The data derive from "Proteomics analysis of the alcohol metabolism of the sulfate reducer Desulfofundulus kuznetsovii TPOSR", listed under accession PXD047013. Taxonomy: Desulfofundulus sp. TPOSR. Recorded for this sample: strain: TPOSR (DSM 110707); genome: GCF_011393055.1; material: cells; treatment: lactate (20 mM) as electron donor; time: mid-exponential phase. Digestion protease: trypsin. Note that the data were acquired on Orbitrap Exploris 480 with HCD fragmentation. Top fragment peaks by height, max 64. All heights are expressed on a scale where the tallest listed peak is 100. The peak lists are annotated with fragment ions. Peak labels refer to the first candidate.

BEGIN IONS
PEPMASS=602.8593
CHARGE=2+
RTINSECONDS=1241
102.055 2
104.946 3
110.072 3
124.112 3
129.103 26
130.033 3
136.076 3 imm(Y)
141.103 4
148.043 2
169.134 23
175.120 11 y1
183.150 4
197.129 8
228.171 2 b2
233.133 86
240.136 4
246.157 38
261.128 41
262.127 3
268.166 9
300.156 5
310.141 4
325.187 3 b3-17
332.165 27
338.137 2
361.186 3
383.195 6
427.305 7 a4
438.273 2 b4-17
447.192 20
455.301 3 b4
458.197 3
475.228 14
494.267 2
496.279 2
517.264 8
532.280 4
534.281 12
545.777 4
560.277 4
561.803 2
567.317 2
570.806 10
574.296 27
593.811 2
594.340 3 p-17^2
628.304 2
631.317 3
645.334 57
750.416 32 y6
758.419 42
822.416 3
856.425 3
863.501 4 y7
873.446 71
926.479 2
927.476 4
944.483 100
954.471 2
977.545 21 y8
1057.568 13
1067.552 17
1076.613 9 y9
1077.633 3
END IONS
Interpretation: KVNIP(ox)SYLVR
Probability correct: 35%
Alternative assignments: other 65%
Measured neutral mass: 1203.704 Da